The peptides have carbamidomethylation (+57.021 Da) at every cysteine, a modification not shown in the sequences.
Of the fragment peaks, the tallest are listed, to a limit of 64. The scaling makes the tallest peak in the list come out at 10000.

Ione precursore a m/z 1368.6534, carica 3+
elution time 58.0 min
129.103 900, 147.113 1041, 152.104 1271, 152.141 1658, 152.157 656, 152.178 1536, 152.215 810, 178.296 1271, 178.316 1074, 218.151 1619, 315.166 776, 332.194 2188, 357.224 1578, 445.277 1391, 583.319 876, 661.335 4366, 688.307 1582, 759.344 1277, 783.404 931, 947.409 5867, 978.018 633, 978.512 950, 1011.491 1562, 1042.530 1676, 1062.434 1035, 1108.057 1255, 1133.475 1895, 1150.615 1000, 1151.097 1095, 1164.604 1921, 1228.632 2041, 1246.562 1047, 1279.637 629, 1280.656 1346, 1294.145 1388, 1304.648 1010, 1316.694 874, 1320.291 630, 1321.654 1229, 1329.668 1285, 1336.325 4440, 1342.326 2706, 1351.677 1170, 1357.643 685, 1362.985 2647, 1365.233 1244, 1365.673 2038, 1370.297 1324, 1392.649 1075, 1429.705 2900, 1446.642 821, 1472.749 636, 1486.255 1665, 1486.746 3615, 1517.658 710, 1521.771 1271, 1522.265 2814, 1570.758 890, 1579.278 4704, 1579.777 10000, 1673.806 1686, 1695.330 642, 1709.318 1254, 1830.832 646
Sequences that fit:
1. SLRPEAENNPGRPPPTLQEMIQMAAEIADGMAY[+79.9663]LNAK	0.99
PTMs: phosphorylation on Y33
Formula: C172H280N49O59PS3
Share of listed intensity explained: 69%
Bonds covered: 22 of 36
Protein: Insulin receptor (INSR, P06213)
Position in protein: 1117-1153
Taxon: Homo sapiens
Neutral mass: 4102.938 Da
Residues whose order the peaks leave open: S1-R3, P4-E5, A6-E7, P10-R12, P13-Q18, A25-E26, G30-M31
Identified fragments:
129.103 900 (y1-H2O), 147.113 1041 (y1), 152.104 1271 (none), 152.141 1658 (none), 152.157 656 (none), 152.178 1536 (none), 152.215 810 (none), 178.296 1271 (none), 178.316 1074 (none), 218.151 1619 (y2), 315.166 776 (y3-NH3), 332.194 2188 (y3), 357.224 1578 (b3), 445.277 1391 (y4), 583.319 876 (b5), 661.335 4366 (b12++), 688.307 1582 (y5), 759.344 1277 (y6), 783.404 931 (b7), 947.409 5867 (y8), 978.018 633 (b18++), 978.512 950 (b18++ M+1), 1011.491 1562 (b9), 1042.530 1676 (b19++), 1062.434 1035 (y9), 1108.057 1255 (b20++), 1133.475 1895 (y10), 1150.615 1000 (none), 1151.097 1095 (none), 1164.604 1921 (b21++), 1228.632 2041 (b22++), 1246.562 1047 (y11), 1279.637 629 (none), 1280.656 1346 (none), 1294.145 1388 (b23++), 1304.648 1010 (b12-NH3), 1316.694 874 (none), 1320.291 630 (none), 1321.654 1229 (b12), 1329.668 1285 (b24++), 1336.325 4440 (none), 1342.326 2706 (none), 1351.677 1170 (none), 1357.643 685 (none), 1362.985 2647 (p-NH3+++), 1365.233 1244 (none), 1365.673 2038 (none), 1370.297 1324 (none), 1392.649 1075 (none), 1429.705 2900 (b26++), 1446.642 821 (y13), 1472.749 636 (none), 1486.255 1665 (b27++), 1486.746 3615 (b27++ M+1), 1517.658 710 (y14), 1521.771 1271 (b28++), 1522.265 2814 (b28++ M+1), 1570.758 890 (b29-NH3++), 1579.278 4704 (b29++), 1579.777 10000 (b29++ M+1), 1673.806 1686 (none), 1695.330 642 (none), 1709.318 1254 (none), 1830.832 646 (none)

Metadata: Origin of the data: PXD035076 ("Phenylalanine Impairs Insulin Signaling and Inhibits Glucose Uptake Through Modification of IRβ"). Source organism: Homo sapiens. FLAG-tagged insulin receptor expressed in HepG2 cells, anti-FLAG magnetic bead pulldown, on-bead trypsin digestion; data-dependent LC-MS/MS on Orbitrap Fusion Lumos with HCD, compared against synthetic standard peptides. Experimental condition: strain: HepG2; material: cells; genotype: ectopic expression of FLAG-tagged insulin receptor; extract: anti-FLAG immunoprecipitation of insulin receptor, on-bead trypsin digest. Protease: trypsin. Fragment spectra were generated by HCD and measured on Orbitrap Fusion Lumos.